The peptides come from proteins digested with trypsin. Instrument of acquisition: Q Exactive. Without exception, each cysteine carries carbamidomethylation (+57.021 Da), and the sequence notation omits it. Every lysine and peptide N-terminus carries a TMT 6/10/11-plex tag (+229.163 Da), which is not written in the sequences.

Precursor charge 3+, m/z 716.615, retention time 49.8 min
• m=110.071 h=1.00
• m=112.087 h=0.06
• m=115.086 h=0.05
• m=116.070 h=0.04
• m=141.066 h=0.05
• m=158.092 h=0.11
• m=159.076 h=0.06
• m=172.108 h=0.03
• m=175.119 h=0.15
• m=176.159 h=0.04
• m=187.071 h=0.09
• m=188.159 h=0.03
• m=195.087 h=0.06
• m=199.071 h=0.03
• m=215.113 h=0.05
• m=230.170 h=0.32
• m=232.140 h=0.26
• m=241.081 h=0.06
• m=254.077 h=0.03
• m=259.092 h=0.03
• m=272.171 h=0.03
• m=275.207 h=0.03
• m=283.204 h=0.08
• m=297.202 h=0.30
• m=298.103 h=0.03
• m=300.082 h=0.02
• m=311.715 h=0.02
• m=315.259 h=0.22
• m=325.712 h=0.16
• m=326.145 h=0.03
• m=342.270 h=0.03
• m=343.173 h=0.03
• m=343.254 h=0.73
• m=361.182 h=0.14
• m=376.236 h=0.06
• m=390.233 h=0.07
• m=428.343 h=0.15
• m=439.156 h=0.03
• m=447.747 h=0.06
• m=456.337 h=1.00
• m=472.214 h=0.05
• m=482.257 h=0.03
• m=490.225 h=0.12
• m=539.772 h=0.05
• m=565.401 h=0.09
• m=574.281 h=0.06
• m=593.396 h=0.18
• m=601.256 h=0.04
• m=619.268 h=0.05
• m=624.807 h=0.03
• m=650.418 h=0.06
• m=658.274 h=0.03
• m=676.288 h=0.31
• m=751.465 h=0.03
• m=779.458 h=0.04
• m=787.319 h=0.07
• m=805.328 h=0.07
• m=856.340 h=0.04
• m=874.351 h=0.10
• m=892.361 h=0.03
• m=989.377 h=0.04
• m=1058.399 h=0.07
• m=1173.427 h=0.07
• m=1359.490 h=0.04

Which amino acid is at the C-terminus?
Residue: arginine (R).

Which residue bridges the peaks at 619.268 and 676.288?
Observed difference: 57.020. Matching residue: glycine (G). Residue mass: 57.021.

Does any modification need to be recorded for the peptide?
Yes. The peptide carries the following: phosphorylation on S7 and phosphorylation on S9.

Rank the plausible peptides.
LIHGEDS(ph)DS(ph)EGEEEGR
Confidence: high

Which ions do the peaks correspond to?
110.071	imm. H
112.087	imm. R-NH3
158.092	y(1)-NH3
159.076	GE-CO internal
175.119	y(1)
187.071	GE internal
195.087	HG internal
215.113	y(2)-NH3
230.170	whole tag
232.140	y(2)
241.081	EE-H2O internal
259.092	EE internal
297.202	b(3)^2+
315.259	a(1)
325.712	b(4)^2+
343.173	y(3)-H2O
343.254	b(1)
361.182	y(3)
390.233	b(5)^2+
428.343	a(2)
439.156	HGED internal
447.747	b(6)^2+
456.337	b(2)
472.214	y(4)-H2O
482.257	b(7)-H3PO4^2+
490.225	y(4)
539.772	b(8)-H3PO4^2+
565.401	a(3)
593.396	b(3)
601.256	y(5)-H2O
619.268	y(5)
650.418	b(4)
658.274	y(6)-H2O
676.288	y(6)
751.465	a(5)
779.458	b(5)
787.319	y(7)-H2O
805.328	y(7)
874.351	y(8)-H3PO4
989.377	y(9)-H3PO4

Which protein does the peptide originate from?
(E3-independent) E2 ubiquitin-conjugating enzyme (UBE2O, Q9C0C9), residues 81 to 96.

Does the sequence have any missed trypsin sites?
No.

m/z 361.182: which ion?
m/z 361.182 = y(3); the last 3 residues (EGR), charge 1+.

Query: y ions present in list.
y1, y2, y3, y4, y5, y6 and y7.